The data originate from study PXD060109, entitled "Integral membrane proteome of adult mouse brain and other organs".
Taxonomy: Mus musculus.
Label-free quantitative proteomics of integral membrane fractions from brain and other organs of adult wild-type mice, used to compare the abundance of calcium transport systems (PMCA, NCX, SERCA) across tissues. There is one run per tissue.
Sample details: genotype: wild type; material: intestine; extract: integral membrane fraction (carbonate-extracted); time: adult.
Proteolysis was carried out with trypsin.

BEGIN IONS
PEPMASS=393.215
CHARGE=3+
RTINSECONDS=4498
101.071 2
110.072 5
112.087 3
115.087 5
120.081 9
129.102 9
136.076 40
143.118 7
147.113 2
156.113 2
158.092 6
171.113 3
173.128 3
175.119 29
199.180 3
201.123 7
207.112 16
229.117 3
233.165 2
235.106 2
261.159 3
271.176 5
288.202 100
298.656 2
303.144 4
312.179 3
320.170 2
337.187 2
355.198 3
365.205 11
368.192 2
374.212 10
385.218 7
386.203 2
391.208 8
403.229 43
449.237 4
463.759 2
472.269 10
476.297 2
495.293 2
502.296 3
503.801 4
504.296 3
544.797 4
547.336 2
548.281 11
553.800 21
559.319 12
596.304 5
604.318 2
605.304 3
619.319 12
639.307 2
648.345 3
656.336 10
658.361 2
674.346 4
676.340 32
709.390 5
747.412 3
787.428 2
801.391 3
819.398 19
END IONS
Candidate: AYRLDGVDLR
Probability: 0.99
Not ruled out: none in contention
Formula: C51H84N16O16
Bond coverage: 9 of 9
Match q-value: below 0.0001
Protein match: Lactase/phlorizin hydrolase (Lct, F8VPT3)
Precursor neutral mass: 1176.623 Da
Order not fixed by the main ion series: none
Fragment assignments: 288.202 [y2]; 403.229 [y3]; 136.076 [imm. Y]; 676.340 [b6]; 175.119 [y1]; 553.800 [y9^2]; 207.112 [a2]; 619.319 [b5]; 559.319 [y5]; 548.281 [int YRLD]; 472.269 [y8^2]; 656.336 [y6-18]; 391.208 [b3]; 385.218 [y3-18]; 201.123 [int LD-28]; 158.092 [y1-17]; 271.176 [y2-17]; 674.346 [y6]; 544.797 [y9-18^2]; 229.117 [int LD]; 504.296 [b4]; 648.345 [a6]; 112.087 [imm. R-17]; 502.296 [y4]; 235.106 [b2]; 463.759 [y8-17^2]; 386.203 [y3-17]; 787.428 [y7]; 476.297 [a4]; 320.170 [int YR]